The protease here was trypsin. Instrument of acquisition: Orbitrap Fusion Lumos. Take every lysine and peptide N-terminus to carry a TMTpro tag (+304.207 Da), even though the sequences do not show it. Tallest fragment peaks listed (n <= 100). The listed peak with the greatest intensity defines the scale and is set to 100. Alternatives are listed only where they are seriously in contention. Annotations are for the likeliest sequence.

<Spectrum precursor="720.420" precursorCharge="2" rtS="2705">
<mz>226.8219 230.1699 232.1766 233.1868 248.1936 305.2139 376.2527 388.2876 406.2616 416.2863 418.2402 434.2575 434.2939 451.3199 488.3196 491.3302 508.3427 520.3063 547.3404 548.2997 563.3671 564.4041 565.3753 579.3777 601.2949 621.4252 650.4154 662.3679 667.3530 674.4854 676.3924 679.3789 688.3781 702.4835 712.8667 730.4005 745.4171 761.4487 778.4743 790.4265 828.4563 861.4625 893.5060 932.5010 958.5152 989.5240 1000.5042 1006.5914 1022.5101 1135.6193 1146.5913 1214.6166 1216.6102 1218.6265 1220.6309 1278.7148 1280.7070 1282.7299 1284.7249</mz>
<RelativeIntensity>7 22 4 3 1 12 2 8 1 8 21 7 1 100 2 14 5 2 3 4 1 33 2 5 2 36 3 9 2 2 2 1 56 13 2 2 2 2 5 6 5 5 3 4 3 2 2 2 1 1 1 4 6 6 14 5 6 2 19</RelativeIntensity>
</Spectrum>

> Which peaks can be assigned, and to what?
y(1) +K: 451.3199
y(2) +G: 508.3427
y(3) +A: 579.3777
y(4) +A: 650.4154
y(5) +Q: 778.4743
y(6) +D: 893.5060
y(7) +I: 1006.5914
b(1) +E: 434.2575
b(2) +I: 547.3404
b(3) +D: 662.3679
b(4) +Q: 790.4265
b(5) +A: 861.4625
b(6) +A: 932.5010
b(7) +G: 989.5240
y(1)-17: 434.2939
y(5)-17: 761.4487
a(1): 406.2616
whole tag: 305.2139

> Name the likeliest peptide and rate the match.
EIDQAAGK, 0.99
Likely interfering peptide: AGDM[Oxidation]VIDGSVR [z=2] - y(4) 418.2402, b(3) 548.2997, y(7) 745.4171, b(7) 1022.5101